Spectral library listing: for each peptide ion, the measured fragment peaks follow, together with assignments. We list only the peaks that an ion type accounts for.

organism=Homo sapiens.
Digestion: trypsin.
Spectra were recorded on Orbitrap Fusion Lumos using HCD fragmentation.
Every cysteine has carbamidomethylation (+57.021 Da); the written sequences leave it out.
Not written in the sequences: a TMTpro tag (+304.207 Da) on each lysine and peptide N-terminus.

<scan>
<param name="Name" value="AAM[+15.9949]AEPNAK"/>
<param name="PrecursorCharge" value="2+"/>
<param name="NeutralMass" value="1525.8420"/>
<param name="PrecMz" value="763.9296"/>
<mz>305.214 348.257 376.252 447.289 451.320 522.358 530.326 594.324 601.363 665.361 730.406 731.930 733.453 794.404 862.495 933.533 941.501 1012.538 1016.569 1076.537 1087.606</mz>
<I>5 4 15 11 10 6 5 5 6 4 24 100 56 18 6 7 3 4 7 3 7</I>
<ion>"whole tag" "a1" "b1" "b2" "y1" "y2" "b3-CH4SO" "b3" "b4-CH4SO" "b4" "b5-CH4SO" "precursor-CH4SO 2+" "y4" "b5" "y5" "y6" "b7-CH4SO" "b8-CH4SO" "y7-CH4SO" "b8" "y8-CH4SO"</ion>
</scan>
ID confidence: high, 99%

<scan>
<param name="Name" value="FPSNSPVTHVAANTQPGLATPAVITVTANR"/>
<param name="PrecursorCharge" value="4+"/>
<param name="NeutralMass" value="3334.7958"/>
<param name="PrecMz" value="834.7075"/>
<mz>155.081 169.097 268.165 339.202 440.250 452.283 461.246 560.314 627.333 636.338 661.362 685.872 721.391 750.410 756.909 774.446 813.931 837.442 855.449 864.457 873.515 919.477 919.978 928.483 944.550 1005.521 1033.563 1041.603 1134.610 1142.650 1213.686 1480.846</mz>
<I>11 6 21 10 6 21 7 7 7 15 20 22 21 6 19 21 21 9 16 13 11 15 21 33 9 9 6 100 8 19 16 9</I>
<ion>"PG internal" "PA internal" "PGL internal" "PGLA internal" "PGLAT internal" "b1" "y4" "y5" "b9-H2O 2+" "b9 2+" "y6" "b10 2+" "b11 2+" "b4" "b12 2+" "y7" "b13 2+" "b5" "b14-H2O 2+" "b14 2+" "y8" "b15-H2O 2+" "b15-NH3 2+" "b15 2+" "y9" "b17 2+" "b7" "y10" "b8" "y11" "y12" "y15"</ion>
</scan>
ID confidence: high, 99%

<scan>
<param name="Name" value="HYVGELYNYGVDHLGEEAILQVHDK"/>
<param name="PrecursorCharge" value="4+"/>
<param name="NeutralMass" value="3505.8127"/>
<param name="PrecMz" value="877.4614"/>
<mz>110.071 352.207 442.273 445.738 451.320 502.280 566.347 605.337 640.833 703.406 771.925 772.428 802.474 890.469 1003.553 1043.616 1176.066</mz>
<I>32 58 35 66 70 49 72 21 22 100 22 24 39 28 25 23 17</I>
<ion>"Imm-H" "y3 2+" "b1" "b5 2+" "y1" "b6 2+" "y2" "b2" "b8 2+" "y3" "y11 2+" "y11 2+ iso1" "y4" "b5" "b6" "y6" "b18 2+"</ion>
</scan>
ID confidence: high, 99%

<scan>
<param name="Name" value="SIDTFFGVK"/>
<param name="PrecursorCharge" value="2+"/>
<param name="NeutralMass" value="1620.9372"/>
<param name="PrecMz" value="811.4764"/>
<mz>305.214 392.246 451.320 477.336 505.331 550.389 607.410 620.358 703.395 721.405 754.478 802.471 840.478 850.463 868.473 901.547 987.547 1002.594 1015.542 1072.563 1117.620 1143.636 1171.631 1230.706</mz>
<I>23 49 100 9 22 22 84 97 7 46 67 20 22 14 64 30 19 53 56 61 30 18 55 18</I>
<ion>"whole tag" "b1" "y1" "a2" "b2" "y2" "y3" "b3" "b4-H2O" "b4" "y4" "precursor-H2O 2+" "a5" "b5-H2O" "b5" "y5" "a6" "y6" "b6" "b7" "y7" "a8" "b8" "y8"</ion>
</scan>
ID confidence: high, 99%